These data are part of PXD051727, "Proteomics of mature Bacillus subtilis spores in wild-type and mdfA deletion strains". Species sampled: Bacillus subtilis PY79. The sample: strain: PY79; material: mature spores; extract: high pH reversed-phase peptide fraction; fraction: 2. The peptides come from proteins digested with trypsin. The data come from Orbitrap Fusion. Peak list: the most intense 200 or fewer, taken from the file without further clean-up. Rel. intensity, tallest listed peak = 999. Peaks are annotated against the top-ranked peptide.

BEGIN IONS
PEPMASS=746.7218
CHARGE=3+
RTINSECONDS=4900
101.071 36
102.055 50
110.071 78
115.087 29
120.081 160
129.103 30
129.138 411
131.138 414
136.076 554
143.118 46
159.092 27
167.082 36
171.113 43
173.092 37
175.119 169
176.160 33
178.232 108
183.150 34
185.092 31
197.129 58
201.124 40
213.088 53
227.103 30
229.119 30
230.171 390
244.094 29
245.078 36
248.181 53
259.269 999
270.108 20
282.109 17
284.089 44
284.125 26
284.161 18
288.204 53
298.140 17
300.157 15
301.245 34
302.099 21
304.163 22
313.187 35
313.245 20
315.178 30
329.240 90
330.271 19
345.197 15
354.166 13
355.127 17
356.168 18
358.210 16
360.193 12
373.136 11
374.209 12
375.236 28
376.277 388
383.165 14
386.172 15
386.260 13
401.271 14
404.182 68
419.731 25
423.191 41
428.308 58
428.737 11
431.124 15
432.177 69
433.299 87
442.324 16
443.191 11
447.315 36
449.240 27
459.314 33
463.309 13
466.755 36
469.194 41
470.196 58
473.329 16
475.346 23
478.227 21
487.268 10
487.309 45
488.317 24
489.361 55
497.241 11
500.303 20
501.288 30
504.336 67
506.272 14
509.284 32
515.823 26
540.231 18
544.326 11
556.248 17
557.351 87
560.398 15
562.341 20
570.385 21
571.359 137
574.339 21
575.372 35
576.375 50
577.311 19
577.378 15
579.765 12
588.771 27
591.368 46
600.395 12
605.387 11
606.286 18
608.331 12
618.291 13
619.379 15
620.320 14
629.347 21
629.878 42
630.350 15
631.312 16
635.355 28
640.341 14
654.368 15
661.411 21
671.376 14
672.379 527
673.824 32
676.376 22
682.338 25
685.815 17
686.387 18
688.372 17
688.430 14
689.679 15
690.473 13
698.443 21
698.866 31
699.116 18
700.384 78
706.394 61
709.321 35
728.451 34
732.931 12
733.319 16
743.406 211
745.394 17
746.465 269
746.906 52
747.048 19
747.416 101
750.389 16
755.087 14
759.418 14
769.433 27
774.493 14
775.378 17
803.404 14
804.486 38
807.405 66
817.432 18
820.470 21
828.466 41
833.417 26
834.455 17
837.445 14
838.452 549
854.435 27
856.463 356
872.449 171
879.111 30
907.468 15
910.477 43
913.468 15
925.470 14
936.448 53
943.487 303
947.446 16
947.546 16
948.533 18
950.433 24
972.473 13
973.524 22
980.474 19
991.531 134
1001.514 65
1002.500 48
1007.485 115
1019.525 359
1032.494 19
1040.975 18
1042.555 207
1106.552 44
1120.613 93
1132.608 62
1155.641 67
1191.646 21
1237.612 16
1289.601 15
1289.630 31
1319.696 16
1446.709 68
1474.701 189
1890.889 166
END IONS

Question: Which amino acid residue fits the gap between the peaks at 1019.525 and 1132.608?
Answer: The spacing comes out at 113.083. That corresponds to leucine or isoleucine (L/I), residue mass 113.084.

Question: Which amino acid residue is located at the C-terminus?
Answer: R, arginine.

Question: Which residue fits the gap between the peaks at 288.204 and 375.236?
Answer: The residue matching the gap of 87.032 is serine (S), residue mass 87.032.

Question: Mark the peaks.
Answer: 175.119 -> y1 | 288.204 -> y2 | 375.236 -> y3 | 635.355 -> y5 | 750.389 -> y6 | 807.405 -> y7 | 936.448 -> y8 | 1007.485 -> y9 | 1106.552 -> y10 | 329.240 -> b1 | 428.308 -> b2 | 557.351 -> b3 | 672.379 -> b4 | 769.433 -> b5 | 856.463 -> b6 | 1019.525 -> b7 | 1132.608 -> b8 | 358.210 -> y3-NH3 | 571.359 -> y5-CH4SO | 686.387 -> y6-CH4SO | 743.406 -> y7-CH4SO | 872.449 -> y8-CH4SO | 943.487 -> y9-CH4SO | 1042.555 -> y10-CH4SO | 1155.641 -> y11-CH4SO | 775.378 -> y14-NH3++ | 654.368 -> b4-H2O | 838.452 -> b6-H2O | 1001.514 -> b7-H2O | 301.245 -> a1 | 828.466 -> a6 | 991.531 -> a7 | 284.089 -> internal EGD-H2O | 300.157 -> internal VAE | 302.099 -> internal EGD | 373.136 -> internal AEGD | 102.055 -> immonium E | 136.076 -> immonium Y | 230.171 -> whole tag | 129.138 -> reporter ion | 131.138 -> reporter ion

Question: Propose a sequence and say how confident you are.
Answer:
1) [TMT6plex]-VVEDPSYIVAEGDM[Oxidation]LSIR | confident, 99%

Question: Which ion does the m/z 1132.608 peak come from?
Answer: Assignment for m/z 1132.608: b8, i.e. the first 8 residues (VVEDPSYI), charge 1+.